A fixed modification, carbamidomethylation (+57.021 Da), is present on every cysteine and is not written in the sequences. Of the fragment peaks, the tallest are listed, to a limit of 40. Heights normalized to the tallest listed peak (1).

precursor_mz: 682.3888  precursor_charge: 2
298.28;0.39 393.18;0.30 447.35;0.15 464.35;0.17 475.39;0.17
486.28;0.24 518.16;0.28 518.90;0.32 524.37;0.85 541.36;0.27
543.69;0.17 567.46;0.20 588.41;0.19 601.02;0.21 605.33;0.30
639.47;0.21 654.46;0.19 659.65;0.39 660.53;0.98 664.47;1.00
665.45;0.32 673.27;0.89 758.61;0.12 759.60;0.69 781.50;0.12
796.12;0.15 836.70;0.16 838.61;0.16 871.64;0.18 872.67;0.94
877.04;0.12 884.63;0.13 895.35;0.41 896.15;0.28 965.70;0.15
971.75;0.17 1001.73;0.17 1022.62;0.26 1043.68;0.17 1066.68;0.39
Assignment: YNDVLVK[Label:13C(6)15N(2)]PEIR[Label:13C(6)15N(4)]
Estimated confidence: 0.99
Precursor error: +0.3 ppm
Observed mass: 1362.763 Da
Order not fixed by the main ion series: N2-D3, P8-E9, I10-R11
Peak assignments:
y2: 298.28
y4: 524.37
y5: 660.53
y6: 759.60
y7: 872.67
y8: 971.75
y10++: 601.02
b3: 393.18
b5: 605.33
b9: 1066.68
b4-NH3: 475.39
b5-NH3: 588.41
a4: 464.35
parent-H2O++: 673.27

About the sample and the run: Sampled organism(s): Staphylococcus aureus subsp. aureus str. Newman. Experimental condition: strain: Newman; material: cells; medium: chemically defined medium without methionine; treatment: methionine addition after methionine deprivation; dose: 10 mM methionine. The proteins had been digested by trypsin. MS2 resolution: low (0.5 m/z tolerance).